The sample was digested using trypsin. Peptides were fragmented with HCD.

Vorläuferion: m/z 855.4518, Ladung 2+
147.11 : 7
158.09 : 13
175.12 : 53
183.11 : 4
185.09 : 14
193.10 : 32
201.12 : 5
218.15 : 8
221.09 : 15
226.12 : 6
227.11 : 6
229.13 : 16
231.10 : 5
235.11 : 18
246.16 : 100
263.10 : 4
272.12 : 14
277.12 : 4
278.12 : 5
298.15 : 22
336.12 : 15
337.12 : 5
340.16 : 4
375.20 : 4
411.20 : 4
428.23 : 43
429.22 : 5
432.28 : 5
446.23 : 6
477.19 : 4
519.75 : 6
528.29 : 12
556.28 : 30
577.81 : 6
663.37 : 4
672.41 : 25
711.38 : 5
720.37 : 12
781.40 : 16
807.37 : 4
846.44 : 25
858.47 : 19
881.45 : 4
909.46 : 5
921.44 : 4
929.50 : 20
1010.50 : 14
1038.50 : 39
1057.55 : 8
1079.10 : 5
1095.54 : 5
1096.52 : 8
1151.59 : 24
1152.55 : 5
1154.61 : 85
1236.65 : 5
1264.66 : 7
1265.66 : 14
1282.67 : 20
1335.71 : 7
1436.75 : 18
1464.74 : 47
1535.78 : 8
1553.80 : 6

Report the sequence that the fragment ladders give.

The neutral mass calculated from the precursor m/z 855.4518 and charge 2+ is 1708.889 Da.

Beginning at water plus a proton (19.018), read the y ions from the C-terminus:
y1 175.12: +156.10 = R
y2 246.16: +71.04 = A
y3 375.20: +129.04 = E
y4 446.23: +71.03 = A
y6 672.41: +226.18 = a gap consistent with L/I + L/I
y(n) 858.47: +186.06 = a gap that could be W, or A + D, or E + G
y(n) 929.50: +71.03 = A
y(n) 1057.55: +128.05 = Q
y(n) 1154.61: +97.06 = P
y(n) 1282.67: +128.06 = Q
Last y ion to whole peptide (MH+): 427.23 = residues left unassigned

b series (read from the N-terminus; start 1.007, a proton):
b2 185.09: +184.08 = a gap that could be P + S
b3 272.12: +87.03 = S
b4 428.23: +156.11 = R
b5 556.28: +128.05 = Q
b7 781.40: +225.12 = a gap that could be P + Q
b(n) 909.46: +128.06 = a gap that could be Q, or A + G
b(n) 1038.50: +129.04 = E
b(n) 1151.59: +113.09 = L/I
b(n) 1264.66: +113.07 = L/I
b(n) 1335.71: +71.05 = A
b(n) 1464.74: +129.03 = E
b(n) 1535.78: +71.04 = A
Beyond the last b ion, up to the whole peptide (MH+, less water): 156.11 = R

From b 909.46, y 858.47 and the neutral mass: 57.03 = G

These singly charged ions give only part of the sequence: [gap 184.08]SRQPQAGELLAEAR. L = Leu or Ile.

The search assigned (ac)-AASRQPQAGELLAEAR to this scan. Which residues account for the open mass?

The gap of 184.08 is (ac)-AA, calculated 184.085.
Total: 1708.886 Da calculated, 1708.889 Da from the precursor.

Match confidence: very strong, 99%
Peak labels:
- y1-NH3, 158.09
- y1, 175.12
- b2, 185.09
- int. QP, 226.12
- y2-NH3, 229.13
- y2, 246.16
- b3, 272.12
- y3, 375.20
- b4-NH3, 411.20
- b4, 428.23
- y4-NH3, 429.22
- y4, 446.23
- b10^2, 519.75
- b5, 556.28
- y11^2, 577.81
- y6, 672.41
- y13-NH3^2, 711.38
- b7, 781.40
- prec-H2O^2, 846.44
- y8, 858.47
- b9, 909.46
- y9, 929.50
- a10, 1010.50
- b10, 1038.50
- y10, 1057.55
- b11, 1151.59
- y11, 1154.61
- b12, 1264.66
- y12-NH3, 1265.66
- y12, 1282.67
- b13, 1335.71
- a14, 1436.75
- b14, 1464.74
- b15, 1535.78